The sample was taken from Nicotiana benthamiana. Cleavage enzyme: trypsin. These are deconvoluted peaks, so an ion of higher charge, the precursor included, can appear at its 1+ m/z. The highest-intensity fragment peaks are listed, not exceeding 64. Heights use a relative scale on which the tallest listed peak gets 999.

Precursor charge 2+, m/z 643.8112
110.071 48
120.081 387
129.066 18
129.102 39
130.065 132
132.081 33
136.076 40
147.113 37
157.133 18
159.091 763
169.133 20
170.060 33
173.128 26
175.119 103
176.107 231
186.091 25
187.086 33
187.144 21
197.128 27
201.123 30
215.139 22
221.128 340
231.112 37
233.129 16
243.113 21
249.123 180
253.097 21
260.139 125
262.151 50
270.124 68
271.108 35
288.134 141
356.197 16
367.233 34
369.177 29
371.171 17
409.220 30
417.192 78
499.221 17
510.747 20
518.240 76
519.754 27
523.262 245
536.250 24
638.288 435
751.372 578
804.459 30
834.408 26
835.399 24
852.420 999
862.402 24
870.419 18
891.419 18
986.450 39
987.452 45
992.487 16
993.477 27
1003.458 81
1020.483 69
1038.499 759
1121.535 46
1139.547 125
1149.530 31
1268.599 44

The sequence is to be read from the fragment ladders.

A neutral mass of 1285.608 Da follows from the precursor at m/z 643.8112 with charge 2+.

The y ions, taken from the C-terminus, build up from water plus a proton (19.018):
y1 175.119: +156.101 = R
y2 262.151: +87.032 = S
y3 409.220: +147.069 = F
y4 523.262: +114.042 = N
y5 638.288: +115.026 = D
y6 751.372: +113.084 = L/I
y7 852.420: +101.048 = T
y8 1038.499: +186.079 = W
y9 1139.547: +101.048 = T
The last y ion falls 147.07 short of MH+, which corresponds to F

b series, read from the N-terminus, beginning at a proton (1.007):
b2 249.123: +248.116 = perhaps F + T (order unknown)
b4 536.250: +287.127 = perhaps M + R, or T + W (order unknown)

This spectrum was matched to FTWTIDNFSR, which has a computed mass of 1285.609 Da. These steps cannot tell L from I.

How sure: 99%
Fragment annotation: 852.420 y7 | 159.091 immonium W | 1038.499 y8 | 751.372 y6 | 638.288 y5 | 120.081 immonium F | 221.128 a2 | 523.262 y4 | 249.123 b2 | 288.134 TW internal | 1139.547 y9 | 260.139 TW-CO internal | 175.119 y1 | 417.192 b3-H2O | 518.240 b4-H2O | 1020.483 y8-H2O | 270.124 TW-H2O internal | 262.151 y2 | 1121.535 y9-H2O | 231.112 b2-H2O | 409.220 y3 | 519.754 y8^2 | 197.128 TI-H2O internal | 834.408 y7-H2O | 835.399 y7-NH3 | 536.250 b4 | 215.139 TI internal | 187.144 TI-CO internal | 510.747 y8-H2O^2